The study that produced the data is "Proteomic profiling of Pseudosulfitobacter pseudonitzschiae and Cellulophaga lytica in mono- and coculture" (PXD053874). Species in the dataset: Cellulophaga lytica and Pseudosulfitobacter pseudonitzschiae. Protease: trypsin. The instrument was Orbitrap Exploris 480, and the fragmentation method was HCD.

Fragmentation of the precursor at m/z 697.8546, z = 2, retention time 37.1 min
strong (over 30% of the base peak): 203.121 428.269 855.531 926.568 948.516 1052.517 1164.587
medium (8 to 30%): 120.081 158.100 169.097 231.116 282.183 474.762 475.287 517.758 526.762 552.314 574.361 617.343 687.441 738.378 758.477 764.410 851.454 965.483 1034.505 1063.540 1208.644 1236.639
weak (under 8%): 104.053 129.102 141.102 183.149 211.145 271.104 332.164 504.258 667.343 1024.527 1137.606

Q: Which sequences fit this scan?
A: MVTDPIADYLTR 0.99

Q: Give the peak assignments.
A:
- 104.053: imm. M
- 203.121: a(2)
- 231.116: b(2)
- 282.183: internal-PIA
- 332.164: b(3)
- 474.762: y(8)^2+
- 552.314: y(4)
- 667.343: y(5)
- 738.378: y(6)
- 948.516: y(8)
- 1063.540: y(9)
- 1164.587: y(10)
Likely interfering peptide: SRPYLFSNSLAPAIVGASIK (3+, m/z 697.73): y(5) 475.287, b(4) 504.258, b(5) 617.343, y(7) 687.441, y(8) 758.477, b(6) 764.410, y(9) 855.531, y(10) 926.568, b(8) 965.483, b(9) 1052.517, b(11) 1236.639